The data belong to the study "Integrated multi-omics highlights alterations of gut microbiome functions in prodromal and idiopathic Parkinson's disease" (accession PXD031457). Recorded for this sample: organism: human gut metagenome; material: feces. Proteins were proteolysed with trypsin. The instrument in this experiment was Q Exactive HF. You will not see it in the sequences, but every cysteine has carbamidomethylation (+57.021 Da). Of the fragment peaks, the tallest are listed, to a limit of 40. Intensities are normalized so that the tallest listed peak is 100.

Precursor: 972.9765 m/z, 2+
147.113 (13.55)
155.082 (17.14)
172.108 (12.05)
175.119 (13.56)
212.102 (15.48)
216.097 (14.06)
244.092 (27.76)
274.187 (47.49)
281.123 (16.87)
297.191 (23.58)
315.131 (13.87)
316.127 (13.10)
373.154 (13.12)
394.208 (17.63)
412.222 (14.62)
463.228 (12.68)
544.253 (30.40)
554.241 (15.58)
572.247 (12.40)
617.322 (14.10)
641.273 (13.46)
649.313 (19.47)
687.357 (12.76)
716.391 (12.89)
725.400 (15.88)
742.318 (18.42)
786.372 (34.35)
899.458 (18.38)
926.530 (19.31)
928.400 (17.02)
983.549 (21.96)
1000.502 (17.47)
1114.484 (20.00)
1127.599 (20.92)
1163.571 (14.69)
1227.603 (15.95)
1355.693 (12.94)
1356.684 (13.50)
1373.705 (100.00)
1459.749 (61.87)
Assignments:
- 1373.705: y_12+
- 786.372: y_7+
- 544.253: a_6+
- 649.313: y_6+
- 899.458: y_8+
- 1000.502: y_9+
- 725.400: internal PLYTLH
- 554.241: b_6-H2O+
- 212.102: internal GPG
- 1163.571: y_10+
- 147.113: y_1+
- 1356.684: y_12-NH3+
- 1355.693: y_12-H2O+
- 687.357: y_12++
- 572.247: b_6+
Potential peptides:
1) CSGPGLPLYTLHSSVNDK	90%
Mass error: -1.4 ppm | Share of listed intensity explained: 41% | Neutral mass: 1943.938 Da | Order not fixed by the main ion series: C1-L6, P7-L8, S13-D17
Probable co-eluting peptide: NEASENSVWWTSDEYK/2 at m/z 972.92, with b_2+ 244.092, b_3+ 315.131, y_5+ 641.273, y_7+ 928.400, y_8+ 1114.484